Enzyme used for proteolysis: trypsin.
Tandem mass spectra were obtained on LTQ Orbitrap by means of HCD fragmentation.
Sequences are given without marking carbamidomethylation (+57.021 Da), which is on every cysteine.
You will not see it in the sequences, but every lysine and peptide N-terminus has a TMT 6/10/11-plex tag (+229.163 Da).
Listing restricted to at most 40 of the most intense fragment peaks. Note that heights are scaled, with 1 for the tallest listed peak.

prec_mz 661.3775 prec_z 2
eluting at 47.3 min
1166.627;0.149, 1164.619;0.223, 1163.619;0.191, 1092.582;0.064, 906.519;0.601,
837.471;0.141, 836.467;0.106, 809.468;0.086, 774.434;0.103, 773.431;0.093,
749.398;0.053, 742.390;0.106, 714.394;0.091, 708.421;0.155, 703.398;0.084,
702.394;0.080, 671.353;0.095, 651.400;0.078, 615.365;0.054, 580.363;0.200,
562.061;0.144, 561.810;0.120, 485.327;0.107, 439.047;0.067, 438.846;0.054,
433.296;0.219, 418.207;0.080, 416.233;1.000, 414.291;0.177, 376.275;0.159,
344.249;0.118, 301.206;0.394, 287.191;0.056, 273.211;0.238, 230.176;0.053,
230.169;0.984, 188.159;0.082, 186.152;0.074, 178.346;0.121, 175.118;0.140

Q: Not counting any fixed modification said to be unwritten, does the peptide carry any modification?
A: No.

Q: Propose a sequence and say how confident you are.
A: ADPTGAFGK - near certain, 99%

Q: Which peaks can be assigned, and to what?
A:
  230.169 tag ion
  273.211 a1
  301.206 b1
  376.275 y1
  416.233 b2
  433.296 y2
  580.363 y3
  651.400 y4
  671.353 b5
  708.421 y5
  714.394 a6
  742.390 b6
  809.468 y6
  906.519 y7

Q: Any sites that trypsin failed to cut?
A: Count: 0.

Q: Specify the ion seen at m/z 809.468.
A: You are looking at y6 at m/z 809.468, which corresponds to the last 6 residues (TGAFGK), charge 1+.

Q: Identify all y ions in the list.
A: y1, y2, y3, y4, y5, y6 and y7.